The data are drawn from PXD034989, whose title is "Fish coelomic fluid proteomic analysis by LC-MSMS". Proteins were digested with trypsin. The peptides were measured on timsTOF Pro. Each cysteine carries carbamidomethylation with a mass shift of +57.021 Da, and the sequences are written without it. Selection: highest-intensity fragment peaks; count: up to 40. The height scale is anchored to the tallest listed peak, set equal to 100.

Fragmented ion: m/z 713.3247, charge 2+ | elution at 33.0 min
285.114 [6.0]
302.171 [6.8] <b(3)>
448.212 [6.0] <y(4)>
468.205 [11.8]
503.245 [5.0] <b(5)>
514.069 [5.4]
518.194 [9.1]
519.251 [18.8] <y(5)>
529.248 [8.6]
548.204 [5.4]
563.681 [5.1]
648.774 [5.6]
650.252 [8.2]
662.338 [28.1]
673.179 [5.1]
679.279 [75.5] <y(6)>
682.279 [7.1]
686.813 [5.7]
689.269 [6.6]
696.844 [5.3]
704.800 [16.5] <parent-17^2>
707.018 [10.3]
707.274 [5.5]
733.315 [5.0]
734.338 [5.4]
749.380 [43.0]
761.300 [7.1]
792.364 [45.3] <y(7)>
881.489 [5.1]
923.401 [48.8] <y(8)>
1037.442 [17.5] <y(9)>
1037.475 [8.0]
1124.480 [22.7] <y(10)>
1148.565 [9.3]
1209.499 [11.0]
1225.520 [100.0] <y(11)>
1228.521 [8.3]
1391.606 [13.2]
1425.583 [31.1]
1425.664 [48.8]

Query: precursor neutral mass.
The value is 1424.635 Da, the product of (m/z − 1.00728) and 2.

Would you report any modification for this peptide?
Modifications to report: none.

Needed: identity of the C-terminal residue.
Residue: arginine (R).

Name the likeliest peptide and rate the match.
TVTSNMLCAGDTR - 99%

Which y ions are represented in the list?
y4, y5, y6, y7, y8, y9, y10 and y11.